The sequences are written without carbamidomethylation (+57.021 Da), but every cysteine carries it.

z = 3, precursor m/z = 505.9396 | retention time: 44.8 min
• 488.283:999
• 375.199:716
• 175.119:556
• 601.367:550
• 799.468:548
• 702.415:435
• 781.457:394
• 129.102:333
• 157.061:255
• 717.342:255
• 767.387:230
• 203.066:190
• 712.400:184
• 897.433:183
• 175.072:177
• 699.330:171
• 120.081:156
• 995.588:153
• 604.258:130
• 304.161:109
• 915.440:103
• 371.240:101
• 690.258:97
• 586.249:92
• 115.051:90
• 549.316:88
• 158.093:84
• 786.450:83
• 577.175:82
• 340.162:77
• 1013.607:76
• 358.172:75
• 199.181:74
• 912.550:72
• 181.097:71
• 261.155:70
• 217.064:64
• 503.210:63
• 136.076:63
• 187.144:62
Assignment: SDDGKTLPTLLAER [almost certain]
Modified residues: none
Chemical formula: C64H110N18O24
Calculated mass: 1514.7940 Da
Bond coverage: 10 of 13
Precursor neutral mass: 1514.797 Da
Residues whose order the peaks leave open: S1-D2, D3-K5
Peak identities:
158.093: y1-NH3
175.072: a2
175.119: y1
203.066: b2
304.161: y2
358.172: y3-NH3
375.199: y3
488.283: y4
503.210: b5
586.249: b6-H2O
601.367: y5
604.258: b6
699.330: b7-H2O
702.415: y6
717.342: b7
781.457: y7-H2O
799.468: y7
897.433: b9-H2O
912.550: y8
915.440: b9
995.588: y9-H2O
1013.607: y9

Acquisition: The sample derives from Schistosoma mansoni. The sample: material: esophageal fragment; time: adult, 45 days after mouse infection. The proteins were cleaved with trypsin.